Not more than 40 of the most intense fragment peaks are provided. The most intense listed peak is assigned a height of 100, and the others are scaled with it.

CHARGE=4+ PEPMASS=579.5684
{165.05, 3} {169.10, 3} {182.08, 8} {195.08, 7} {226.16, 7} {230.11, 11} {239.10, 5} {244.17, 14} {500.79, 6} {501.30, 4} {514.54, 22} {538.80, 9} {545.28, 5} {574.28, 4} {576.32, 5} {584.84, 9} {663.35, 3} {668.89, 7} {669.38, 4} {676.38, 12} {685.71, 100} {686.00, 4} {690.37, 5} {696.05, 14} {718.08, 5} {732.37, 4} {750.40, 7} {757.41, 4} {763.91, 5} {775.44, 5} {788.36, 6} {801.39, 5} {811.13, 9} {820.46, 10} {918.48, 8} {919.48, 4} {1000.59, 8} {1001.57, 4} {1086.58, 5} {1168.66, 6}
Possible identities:
1. TQPRGPPASSPAPAPKFSPVTPK - 90%
Calculated monoisotopic mass: 2314.2434 Da | Share of listed intensity explained: 26% | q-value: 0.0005 | From protein: Zyxin (ZYX, Q15942) | Observed mass: 2314.244 Da | Residues whose order the peaks leave open: T1-Q2, P3-S10, P11-A12, P13-A14, P15-K16, F17-T21, P22-K23
Labelled peaks: y2-H2O at 226.16, b2 at 230.11, y2 at 244.17, y9++ at 500.79, y11-NH3++ at 576.32, y11++ at 584.84, y13++ at 668.89, y21+++ at 696.05, y7-H2O at 757.41, y7 at 775.44, y9 at 1000.59, y11 at 1168.66

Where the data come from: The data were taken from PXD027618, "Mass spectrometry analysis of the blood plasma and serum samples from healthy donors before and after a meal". The sample was obtained from Homo sapiens. Sample conditions: material: blood serum; clinical group: healthy; extract: endogenous peptides (below 10 kDa ultrafiltrate, C18 desalted). Protease treatment was omitted before the peptides were measured. Spectra from Q Exactive HF.